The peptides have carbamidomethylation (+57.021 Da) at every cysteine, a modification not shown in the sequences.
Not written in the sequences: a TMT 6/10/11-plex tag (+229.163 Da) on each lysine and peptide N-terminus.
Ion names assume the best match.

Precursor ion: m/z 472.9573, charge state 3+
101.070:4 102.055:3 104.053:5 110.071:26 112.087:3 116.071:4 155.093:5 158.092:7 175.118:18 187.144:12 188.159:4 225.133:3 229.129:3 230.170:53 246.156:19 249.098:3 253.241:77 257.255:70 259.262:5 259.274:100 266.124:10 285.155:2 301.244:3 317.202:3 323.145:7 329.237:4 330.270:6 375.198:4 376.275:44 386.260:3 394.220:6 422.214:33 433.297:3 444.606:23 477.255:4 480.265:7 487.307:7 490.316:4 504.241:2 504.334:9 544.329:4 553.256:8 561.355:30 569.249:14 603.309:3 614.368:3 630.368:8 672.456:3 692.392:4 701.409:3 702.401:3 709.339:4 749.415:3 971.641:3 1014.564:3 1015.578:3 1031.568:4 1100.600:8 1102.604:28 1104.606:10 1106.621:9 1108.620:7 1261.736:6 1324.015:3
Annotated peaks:
* 175.118 = y1 +R
* 246.156 = y2 +A
* 375.198 = y3 +E
* 504.241 = y4 +E
* 603.309 = y5 +V
* 329.237 = b1 +V
* 158.092 = y1-NH3
* 229.129 = y2-NH3
* 301.244 = a1
* 101.070 = imm(Q)
* 102.055 = imm(E)
* 112.087 = imm(R-NH3)
* 230.170 = tag ion
Rank 1: VKQVEEAR
Estimated confidence: fairly high
Runners-up: none
Molecular formula: C56[13C]8H111N15[15N]2O18; Theoretical neutral mass: 1415.8502 Da; Precursor error: -0.1 ppm; Bond coverage: 6 of 7; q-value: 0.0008; Precursor neutral mass: 1415.850 Da

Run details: Derived from Mytilus galloprovincialis. Experimental condition: run type: fraction series; material: gills; mixed conditions: control, solvent control (acetone) and TDCPP 10 µg/L at 7 and 28 days; extract: high pH reversed-phase peptide fraction; fraction: fraction 4. The sample was digested using trypsin. Instrument | LTQ Orbitrap Elite.